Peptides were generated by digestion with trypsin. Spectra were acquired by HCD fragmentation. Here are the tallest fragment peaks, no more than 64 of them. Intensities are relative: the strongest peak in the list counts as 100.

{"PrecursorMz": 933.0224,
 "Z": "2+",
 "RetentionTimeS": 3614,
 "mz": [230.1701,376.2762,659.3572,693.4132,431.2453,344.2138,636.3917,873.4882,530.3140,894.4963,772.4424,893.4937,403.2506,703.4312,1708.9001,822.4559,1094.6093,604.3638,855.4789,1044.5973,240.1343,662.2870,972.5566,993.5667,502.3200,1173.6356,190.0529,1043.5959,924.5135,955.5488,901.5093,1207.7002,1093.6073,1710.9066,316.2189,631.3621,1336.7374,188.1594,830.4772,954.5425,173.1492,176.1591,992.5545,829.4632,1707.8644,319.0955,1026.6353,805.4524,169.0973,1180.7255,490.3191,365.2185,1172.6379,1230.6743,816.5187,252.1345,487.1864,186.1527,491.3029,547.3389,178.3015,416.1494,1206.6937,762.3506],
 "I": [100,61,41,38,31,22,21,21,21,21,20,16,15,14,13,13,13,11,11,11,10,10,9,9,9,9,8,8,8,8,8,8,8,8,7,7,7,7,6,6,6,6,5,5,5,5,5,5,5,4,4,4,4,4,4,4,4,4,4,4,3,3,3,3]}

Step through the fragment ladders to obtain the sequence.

A neutral mass of 1864.030 Da follows from the precursor at m/z 933.0224 with charge 2+.

y-ion series, C-terminus onward, starting at 19.018 (water plus a proton):
y1 376.2762: +357.2584 = K(+229.16)
y3 636.3917: +260.1155 = perhaps L/I + M(+15.99), or P + Y (order unknown)
y4 693.4132: +57.0215 = G
y5 822.4559: +129.0427 = E
y6 893.4937: +71.0378 = A
y7 992.5545: +99.0608 = V
y8 1093.6073: +101.0528 = T
y9 1206.6937: +113.0864 = L/I
How far from the last y ion to MH+? 658.34 = a gap, not read here

For the b series, read from the N-terminus and start from a proton (1.007):
b1 344.2138: +343.2065 = N with the terminal +229.16
b2 431.2453: +87.0315 = S
b3 530.3140: +99.0687 = V
b4 659.3572: +129.0432 = E
b5 772.4424: +113.0852 = L/I
b6 873.4882: +101.0458 = T
b7 972.5566: +99.0684 = V
b8 1043.5959: +71.0393 = A
b9 1172.6379: +129.0420 = E

Partial sequence: (tmt)-NSVELTVAEG<gap 260.1155>K(tmt). Leu and Ile weigh the same, so both are written L.

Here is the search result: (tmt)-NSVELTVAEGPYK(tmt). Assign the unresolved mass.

PY weighs 260.116, for the gap of 260.1155.
Its calculated mass is 1864.035 Da, and the precursor gives 1864.030.

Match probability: 99%
Fragment annotation:
  230.1701 whole tag
  316.2189 a1
  344.2138 b1
  376.2762 y1
  403.2506 a2
  431.2453 b2
  502.3200 a3
  530.3140 b3
  631.3621 a4
  636.3917 y3
  659.3572 b4
  693.4132 y4
  772.4424 b5
  822.4559 y5
  855.4789 b6-H2O
  873.4882 b6
  893.4937 y6
  924.5135 precursor-NH3 2+
  954.5425 b7-H2O
  972.5566 b7
  992.5545 y7
  1043.5959 b8
  1093.6073 y8
  1172.6379 b9
  1206.6937 y9